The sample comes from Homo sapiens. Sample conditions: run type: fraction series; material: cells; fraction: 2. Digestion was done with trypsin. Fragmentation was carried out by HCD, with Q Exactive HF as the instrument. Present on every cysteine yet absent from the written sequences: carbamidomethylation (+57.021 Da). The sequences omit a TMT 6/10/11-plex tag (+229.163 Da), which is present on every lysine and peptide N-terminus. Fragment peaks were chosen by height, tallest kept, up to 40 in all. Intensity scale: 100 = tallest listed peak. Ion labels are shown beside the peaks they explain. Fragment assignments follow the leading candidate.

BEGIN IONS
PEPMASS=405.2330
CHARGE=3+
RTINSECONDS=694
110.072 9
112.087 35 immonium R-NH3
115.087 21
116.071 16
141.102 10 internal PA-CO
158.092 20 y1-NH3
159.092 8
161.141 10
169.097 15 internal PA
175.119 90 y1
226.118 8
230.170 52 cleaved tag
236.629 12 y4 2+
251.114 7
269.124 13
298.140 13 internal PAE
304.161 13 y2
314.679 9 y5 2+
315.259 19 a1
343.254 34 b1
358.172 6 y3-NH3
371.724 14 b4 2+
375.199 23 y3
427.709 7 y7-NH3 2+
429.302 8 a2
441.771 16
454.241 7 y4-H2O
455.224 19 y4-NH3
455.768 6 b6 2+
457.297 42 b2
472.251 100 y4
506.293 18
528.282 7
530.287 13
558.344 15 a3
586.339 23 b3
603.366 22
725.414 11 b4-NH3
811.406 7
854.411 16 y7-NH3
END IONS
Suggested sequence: LNERPAER
Confidence in the match: firm, 99%
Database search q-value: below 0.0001; Protein: RNA cytidine acetyltransferase (NAT10, Q9H0A0); Protein positions: 698-705; Protein's organism: Homo sapiens; Precursor neutral mass: 1212.677 Da; Order not shown by the fragments: none